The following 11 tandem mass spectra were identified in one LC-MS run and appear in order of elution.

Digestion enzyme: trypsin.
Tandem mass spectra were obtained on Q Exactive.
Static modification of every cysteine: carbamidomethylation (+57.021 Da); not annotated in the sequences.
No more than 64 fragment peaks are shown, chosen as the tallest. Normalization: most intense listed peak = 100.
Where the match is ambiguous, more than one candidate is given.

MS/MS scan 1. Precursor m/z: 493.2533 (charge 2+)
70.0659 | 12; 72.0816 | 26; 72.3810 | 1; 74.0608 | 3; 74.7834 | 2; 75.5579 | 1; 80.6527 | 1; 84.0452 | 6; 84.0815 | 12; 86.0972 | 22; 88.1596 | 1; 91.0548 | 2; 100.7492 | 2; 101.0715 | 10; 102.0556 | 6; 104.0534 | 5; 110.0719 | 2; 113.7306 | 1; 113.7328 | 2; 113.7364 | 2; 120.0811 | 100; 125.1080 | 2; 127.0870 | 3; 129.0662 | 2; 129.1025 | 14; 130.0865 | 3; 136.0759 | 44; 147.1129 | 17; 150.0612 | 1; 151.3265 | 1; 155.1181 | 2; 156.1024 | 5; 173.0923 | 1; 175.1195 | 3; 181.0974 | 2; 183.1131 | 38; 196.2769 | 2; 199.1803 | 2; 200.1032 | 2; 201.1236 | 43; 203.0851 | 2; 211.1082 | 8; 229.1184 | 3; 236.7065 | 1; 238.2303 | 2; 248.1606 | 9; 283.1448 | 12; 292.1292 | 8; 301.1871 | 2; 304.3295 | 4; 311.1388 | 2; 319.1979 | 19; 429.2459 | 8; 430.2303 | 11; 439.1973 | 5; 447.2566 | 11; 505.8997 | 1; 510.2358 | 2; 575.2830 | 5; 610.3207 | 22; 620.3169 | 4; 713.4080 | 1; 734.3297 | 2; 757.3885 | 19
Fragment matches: imm V at 72.0816, imm T at 74.0608, imm E-H2O at 84.0452, imm K-NH3 at 84.0815, imm Q at 101.0715, a1 at 102.0556, imm F at 120.0811, y1-H2O at 129.1025, y1-NH3 at 130.0865, imm Y at 136.0759, y1 at 147.1129, int. AT at 173.0923, int. QA at 200.1032, a2 at 201.1236, b2-H2O at 211.1082, b2 at 229.1184, y2 at 248.1606, int. FY-CO at 283.1448, int. YQ at 292.1292, y3-H2O at 301.1871, int. FY at 311.1388, y3 at 319.1979, y4-H2O at 429.2459, y4-NH3 at 430.2303, int. FYQ at 439.1973, y4 at 447.2566, int. FYQA at 510.2358, y5 at 610.3207, y6 at 757.3885
Rank 1: EVFYQATK (very strong)

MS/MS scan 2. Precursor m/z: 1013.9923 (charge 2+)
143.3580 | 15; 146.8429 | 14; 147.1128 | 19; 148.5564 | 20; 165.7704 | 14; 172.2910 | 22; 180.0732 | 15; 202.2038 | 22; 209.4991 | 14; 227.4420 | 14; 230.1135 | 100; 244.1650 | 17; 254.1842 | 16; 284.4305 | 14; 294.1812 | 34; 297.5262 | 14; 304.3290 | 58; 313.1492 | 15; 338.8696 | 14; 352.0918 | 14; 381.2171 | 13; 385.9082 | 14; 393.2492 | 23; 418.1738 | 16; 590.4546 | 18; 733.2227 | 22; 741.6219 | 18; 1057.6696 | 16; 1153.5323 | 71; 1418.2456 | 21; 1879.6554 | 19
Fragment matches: y1 at 147.1128, b2 at 230.1135, y2 at 294.1812, y3 at 393.2492, int. ISGC at 418.1738, y10 at 1153.5323
Rank 1: TQISGCVKPSCPDGFVFK (strong)

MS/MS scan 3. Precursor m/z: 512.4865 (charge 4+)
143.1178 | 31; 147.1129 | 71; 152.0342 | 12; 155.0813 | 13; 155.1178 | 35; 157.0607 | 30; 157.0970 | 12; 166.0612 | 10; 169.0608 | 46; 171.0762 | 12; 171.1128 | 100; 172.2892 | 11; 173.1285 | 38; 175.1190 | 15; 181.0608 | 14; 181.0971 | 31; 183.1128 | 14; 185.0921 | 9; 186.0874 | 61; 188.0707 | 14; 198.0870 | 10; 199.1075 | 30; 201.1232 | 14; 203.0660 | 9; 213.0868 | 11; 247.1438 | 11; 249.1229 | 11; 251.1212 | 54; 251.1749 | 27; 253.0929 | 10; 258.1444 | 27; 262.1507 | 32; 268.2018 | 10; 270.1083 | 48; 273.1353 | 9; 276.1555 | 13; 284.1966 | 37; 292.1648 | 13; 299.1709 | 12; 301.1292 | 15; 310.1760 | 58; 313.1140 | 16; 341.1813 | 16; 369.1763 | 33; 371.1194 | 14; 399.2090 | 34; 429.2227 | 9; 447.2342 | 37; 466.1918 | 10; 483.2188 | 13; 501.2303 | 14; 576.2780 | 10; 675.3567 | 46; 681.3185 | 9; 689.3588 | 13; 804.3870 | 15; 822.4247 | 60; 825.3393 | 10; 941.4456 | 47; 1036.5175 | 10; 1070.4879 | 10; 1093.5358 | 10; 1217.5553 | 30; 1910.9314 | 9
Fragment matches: a2 at 143.1178, y1 at 147.1129, b2 at 171.1128, y2-H2O at 292.1648, b3 at 299.1709, y2 at 310.1760, b4-NH3 at 369.1763, y3-H2O at 429.2227, y3 at 447.2342, b5-H2O at 483.2188, b5 at 501.2303, y4 at 576.2780, b7-H2O at 681.3185, y5 at 689.3588, y6 at 804.3870, y7 at 941.4456, y8 at 1070.4879, y9 at 1217.5553
Rank 1: LGQSDPTMFEHDLEHYK (very strong)

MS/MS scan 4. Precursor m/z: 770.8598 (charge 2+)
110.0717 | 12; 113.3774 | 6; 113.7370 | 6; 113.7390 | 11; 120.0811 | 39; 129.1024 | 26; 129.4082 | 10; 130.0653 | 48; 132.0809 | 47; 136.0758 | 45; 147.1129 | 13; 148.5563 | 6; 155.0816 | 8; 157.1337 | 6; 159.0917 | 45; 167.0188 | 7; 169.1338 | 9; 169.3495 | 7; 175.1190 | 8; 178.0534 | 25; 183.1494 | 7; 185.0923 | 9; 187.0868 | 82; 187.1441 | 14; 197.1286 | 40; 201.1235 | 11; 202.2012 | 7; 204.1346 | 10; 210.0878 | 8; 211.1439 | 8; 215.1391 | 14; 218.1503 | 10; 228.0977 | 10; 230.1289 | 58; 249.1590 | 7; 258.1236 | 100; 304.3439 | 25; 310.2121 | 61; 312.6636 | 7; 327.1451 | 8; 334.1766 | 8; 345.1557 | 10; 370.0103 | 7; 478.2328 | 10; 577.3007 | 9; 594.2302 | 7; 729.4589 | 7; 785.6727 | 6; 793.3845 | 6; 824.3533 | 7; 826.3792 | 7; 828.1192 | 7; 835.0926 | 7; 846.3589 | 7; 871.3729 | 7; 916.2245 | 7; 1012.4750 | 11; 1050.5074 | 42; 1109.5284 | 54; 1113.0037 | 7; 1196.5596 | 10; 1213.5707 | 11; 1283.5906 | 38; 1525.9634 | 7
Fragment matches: imm F at 120.0811, y1-H2O at 129.1024, y1 at 147.1129, imm W at 159.0917, y2-NH3 at 201.1235, y2 at 218.1503, a2 at 230.1289, b2 at 258.1236, b3-H2O at 327.1451, int. SFV at 334.1766, b3 at 345.1557, y4 at 478.2328, y5 at 577.3007, y7-H2O at 793.3845, y9 at 1012.4750, y10 at 1109.5284, y11 at 1196.5596, y12 at 1283.5906
Rank 1: AWSSPSNSFVEMAK (very strong)

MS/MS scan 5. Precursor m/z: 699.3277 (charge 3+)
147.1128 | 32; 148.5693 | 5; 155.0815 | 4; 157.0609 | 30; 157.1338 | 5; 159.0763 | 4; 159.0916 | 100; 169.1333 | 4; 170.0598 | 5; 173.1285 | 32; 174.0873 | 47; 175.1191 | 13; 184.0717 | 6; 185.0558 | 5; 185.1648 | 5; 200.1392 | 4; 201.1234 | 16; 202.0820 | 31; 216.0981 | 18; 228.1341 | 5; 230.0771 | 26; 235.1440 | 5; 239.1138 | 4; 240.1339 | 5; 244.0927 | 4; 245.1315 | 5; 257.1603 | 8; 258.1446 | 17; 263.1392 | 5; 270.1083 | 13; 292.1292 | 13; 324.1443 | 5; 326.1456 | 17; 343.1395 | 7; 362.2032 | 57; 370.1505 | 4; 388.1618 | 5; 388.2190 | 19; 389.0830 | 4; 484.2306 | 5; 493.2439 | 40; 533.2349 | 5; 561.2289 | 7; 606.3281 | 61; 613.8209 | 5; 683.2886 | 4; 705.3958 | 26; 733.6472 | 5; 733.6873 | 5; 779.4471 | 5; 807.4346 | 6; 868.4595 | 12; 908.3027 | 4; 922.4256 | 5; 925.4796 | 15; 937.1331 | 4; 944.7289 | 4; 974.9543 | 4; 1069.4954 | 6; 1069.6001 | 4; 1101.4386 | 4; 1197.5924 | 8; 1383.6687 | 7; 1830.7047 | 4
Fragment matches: y1 at 147.1128, int. TG at 159.0763, imm W at 159.0916, a2 at 174.0873, b2-H2O at 184.0717, b2-NH3 at 185.0558, b2 at 202.0820, int. NT at 216.0981, int. YV-CO at 235.1440, int. TH at 239.1138, int. LM at 245.1315, y2-H2O at 257.1603, y2-NH3 at 258.1446, int. YV at 263.1392, int. HW at 324.1443, int. STH at 326.1456, y3 at 362.2032, b3-H2O at 370.1505, b3 at 388.1618, y4 at 493.2439, y5 at 606.3281, y6 at 705.3958, y7 at 868.4595, y8 at 925.4796, y11 at 1197.5924, y12 at 1383.6687
Rank 1: NSWSTHWGNTGYVLMSQK (very strong)

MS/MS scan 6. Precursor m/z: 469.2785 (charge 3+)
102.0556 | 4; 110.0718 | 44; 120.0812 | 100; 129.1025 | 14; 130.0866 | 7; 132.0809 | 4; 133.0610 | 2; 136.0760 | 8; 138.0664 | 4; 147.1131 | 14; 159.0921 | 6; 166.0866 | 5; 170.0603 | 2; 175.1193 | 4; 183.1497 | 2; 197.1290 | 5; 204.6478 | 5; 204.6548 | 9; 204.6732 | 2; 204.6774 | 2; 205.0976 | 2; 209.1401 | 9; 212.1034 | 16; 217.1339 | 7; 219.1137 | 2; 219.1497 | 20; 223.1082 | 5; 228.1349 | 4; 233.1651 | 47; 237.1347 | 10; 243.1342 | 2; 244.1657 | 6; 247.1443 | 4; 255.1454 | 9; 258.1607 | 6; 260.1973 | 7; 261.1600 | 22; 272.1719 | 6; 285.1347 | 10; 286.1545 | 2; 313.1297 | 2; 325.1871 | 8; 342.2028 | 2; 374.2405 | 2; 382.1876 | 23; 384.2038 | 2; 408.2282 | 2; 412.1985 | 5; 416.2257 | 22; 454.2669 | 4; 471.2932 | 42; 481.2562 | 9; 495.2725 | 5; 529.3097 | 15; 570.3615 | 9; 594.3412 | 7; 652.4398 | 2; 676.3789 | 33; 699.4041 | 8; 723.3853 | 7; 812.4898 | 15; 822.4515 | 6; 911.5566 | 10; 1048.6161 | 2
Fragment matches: imm E at 102.0556, imm H at 110.0718, imm F at 120.0812, y1-H2O at 129.1025, y1-NH3 at 130.0866, y1 at 147.1131, a2 at 183.1497, int. VP at 197.1290, int. HV-CO at 209.1401, int. PN at 212.1034, int. NL at 228.1349, int. HV at 237.1347, int. LE at 243.1342, y2 at 260.1973, int. FH at 285.1347, int. PNL at 325.1871, int. VLE at 342.2028, y3 at 374.2405, int. PFH at 382.1876, int. FHV at 384.2038, y4-NH3 at 454.2669, y4 at 471.2932, int. PFHV at 481.2562, b4 at 495.2725, y5 at 570.3615, b5 at 594.3412, y6 at 699.4041, int. PFHVLE at 723.3853, y7 at 812.4898, y8 at 911.5566, y9 at 1048.6161
Rank 1: IPFHVLEVPNLK (very strong)

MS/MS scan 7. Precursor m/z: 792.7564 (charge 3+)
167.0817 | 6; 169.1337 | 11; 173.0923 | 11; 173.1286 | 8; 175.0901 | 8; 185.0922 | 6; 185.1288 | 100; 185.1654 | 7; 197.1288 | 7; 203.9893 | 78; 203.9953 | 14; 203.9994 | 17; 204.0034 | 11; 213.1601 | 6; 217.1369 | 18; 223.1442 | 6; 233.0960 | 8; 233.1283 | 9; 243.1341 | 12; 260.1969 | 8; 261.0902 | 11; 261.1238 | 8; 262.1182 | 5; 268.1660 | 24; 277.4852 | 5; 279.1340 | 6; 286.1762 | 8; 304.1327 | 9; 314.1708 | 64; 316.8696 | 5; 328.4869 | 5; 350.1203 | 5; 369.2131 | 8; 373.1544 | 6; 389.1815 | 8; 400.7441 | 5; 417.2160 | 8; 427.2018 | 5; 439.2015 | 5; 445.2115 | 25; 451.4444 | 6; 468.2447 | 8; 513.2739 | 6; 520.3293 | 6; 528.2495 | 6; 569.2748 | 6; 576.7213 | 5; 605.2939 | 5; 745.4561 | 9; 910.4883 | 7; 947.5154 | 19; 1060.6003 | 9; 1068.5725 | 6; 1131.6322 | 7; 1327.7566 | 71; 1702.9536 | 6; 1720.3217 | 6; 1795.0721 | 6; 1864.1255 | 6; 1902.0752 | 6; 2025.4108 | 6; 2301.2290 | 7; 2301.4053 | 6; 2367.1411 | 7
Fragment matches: int. PV-CO at 169.1337, int. TA at 173.0923, b2 at 185.1288, int. PV at 197.1288, int. EM-CO at 233.0960, int. LE at 243.1341, y2 at 260.1969, int. EM at 261.0902, int. PVA at 268.1660, a3 at 286.1762, int. TAM at 304.1327, b3 at 314.1708, int. TPVA at 369.2131, a4 at 417.2160, b4-H2O at 427.2018, b4 at 445.2115, y6 at 745.4561, y8 at 947.5154, y9 at 1060.6003, y10 at 1131.6322, y12 at 1327.7566
Rank 1: ALEMLTAMSTPVALSDRESLLK (strong)

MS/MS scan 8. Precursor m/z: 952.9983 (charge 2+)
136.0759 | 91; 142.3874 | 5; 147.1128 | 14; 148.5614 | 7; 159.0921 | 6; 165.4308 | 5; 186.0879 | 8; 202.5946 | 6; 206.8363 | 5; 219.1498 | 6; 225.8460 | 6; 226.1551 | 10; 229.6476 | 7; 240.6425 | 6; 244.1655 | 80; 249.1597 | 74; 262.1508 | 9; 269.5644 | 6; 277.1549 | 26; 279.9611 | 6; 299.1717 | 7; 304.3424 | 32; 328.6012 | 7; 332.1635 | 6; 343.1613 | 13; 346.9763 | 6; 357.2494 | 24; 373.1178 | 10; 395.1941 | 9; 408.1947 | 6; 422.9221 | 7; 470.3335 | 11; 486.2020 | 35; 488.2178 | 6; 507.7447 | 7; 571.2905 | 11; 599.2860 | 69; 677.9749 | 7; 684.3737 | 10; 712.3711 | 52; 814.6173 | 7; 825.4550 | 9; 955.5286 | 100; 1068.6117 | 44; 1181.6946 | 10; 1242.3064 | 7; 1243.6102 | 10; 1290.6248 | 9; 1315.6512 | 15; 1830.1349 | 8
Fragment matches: imm Y at 136.0759, y1 at 147.1128, y2-H2O at 226.1551, y2 at 244.1655, a2 at 249.1597, b2 at 277.1549, int. SML at 332.1635, int. LGGD at 343.1613, y3 at 357.2494, int. PDC at 373.1178, y4 at 470.3335, int. LPDC at 486.2020, b5-H2O at 488.2178, int. PDCIL at 599.2860, int. PDCILL at 712.3711, y8 at 955.5286, y9 at 1068.6117, y10 at 1181.6946
Rank 1: YLGGDSMLLPDCILLPK (very strong)

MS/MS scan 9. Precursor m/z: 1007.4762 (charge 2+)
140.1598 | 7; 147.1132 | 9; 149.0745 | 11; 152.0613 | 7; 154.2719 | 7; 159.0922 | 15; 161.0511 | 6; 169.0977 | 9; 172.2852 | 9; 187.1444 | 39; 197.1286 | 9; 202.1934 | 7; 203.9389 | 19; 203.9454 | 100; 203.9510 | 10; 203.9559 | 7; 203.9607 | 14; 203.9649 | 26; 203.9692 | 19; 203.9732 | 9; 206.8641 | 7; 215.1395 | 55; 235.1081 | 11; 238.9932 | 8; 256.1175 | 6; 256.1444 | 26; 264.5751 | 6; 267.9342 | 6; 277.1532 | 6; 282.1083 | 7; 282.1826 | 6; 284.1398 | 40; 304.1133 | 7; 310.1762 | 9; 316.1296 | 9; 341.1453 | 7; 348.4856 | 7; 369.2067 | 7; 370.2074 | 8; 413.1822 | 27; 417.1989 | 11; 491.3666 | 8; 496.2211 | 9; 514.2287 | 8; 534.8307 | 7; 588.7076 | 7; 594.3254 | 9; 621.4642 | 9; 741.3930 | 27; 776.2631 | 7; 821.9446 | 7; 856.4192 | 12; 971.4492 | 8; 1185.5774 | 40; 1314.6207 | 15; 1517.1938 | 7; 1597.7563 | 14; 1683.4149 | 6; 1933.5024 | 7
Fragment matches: y1 at 147.1132, imm W at 159.0922, a2 at 187.1444, b2-H2O at 197.1286, b2 at 215.1395, int. TSD at 304.1133, y2 at 310.1762, int. PWE at 413.1822, b4 at 417.1989, int. PWET at 514.2287, y5 at 594.3254, y6 at 741.3930, y7 at 856.4192, y8 at 971.4492, y10 at 1185.5774, y11 at 1314.6207, y13 at 1597.7563
Rank 1: LTSDPWETLDDFGNLYK (very strong)

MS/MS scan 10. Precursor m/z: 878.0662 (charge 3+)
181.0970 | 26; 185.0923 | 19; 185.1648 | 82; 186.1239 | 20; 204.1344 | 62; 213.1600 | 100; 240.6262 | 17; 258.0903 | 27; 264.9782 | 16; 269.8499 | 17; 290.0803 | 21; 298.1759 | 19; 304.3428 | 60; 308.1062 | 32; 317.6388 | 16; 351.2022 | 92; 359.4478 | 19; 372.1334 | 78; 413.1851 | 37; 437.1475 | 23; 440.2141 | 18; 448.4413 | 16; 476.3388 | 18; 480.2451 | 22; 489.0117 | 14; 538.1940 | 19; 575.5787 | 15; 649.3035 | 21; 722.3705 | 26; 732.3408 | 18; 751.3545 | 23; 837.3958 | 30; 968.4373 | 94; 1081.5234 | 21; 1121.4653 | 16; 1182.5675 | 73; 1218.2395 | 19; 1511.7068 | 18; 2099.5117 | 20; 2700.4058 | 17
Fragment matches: a2 at 185.1648, y2-H2O at 186.1239, y2 at 204.1344, b2 at 213.1600, y4++ at 240.6262, int. PC at 258.0903, int. CE at 290.0803, int. FC at 308.1062, y3 at 351.2022, int. PCN at 372.1334, int. FCE at 437.1475, y4 at 480.2451, int. FCET at 538.1940, b5 at 649.3035, y6 at 722.3705, b6-H2O at 732.3408, y7 at 837.3958, y8 at 968.4373, y9 at 1081.5234, b9 at 1121.4653, y10 at 1182.5675, y13 at 1511.7068
Rank 1: VLFCETPCNPTMTLMDLEEFGK (very strong)

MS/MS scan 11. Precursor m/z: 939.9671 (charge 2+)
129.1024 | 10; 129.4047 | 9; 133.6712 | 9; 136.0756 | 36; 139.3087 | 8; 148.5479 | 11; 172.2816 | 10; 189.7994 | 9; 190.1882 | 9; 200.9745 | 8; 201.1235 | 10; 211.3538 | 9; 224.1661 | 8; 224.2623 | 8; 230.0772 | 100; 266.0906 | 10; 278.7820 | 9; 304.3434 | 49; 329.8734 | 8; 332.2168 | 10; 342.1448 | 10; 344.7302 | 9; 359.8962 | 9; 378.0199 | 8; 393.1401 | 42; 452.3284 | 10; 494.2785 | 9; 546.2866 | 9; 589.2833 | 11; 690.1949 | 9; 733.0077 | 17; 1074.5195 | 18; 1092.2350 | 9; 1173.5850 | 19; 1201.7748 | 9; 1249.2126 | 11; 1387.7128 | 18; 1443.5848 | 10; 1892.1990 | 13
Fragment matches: y1-H2O at 129.1024, imm Y at 136.0756, int. VT at 201.1235, b2 at 230.0772, b3 at 393.1401, y5 at 546.2866, y9 at 1074.5195, y10 at 1173.5850, y12 at 1387.7128
Rank 1: DNYVTIVWDNIVEGNK (strong)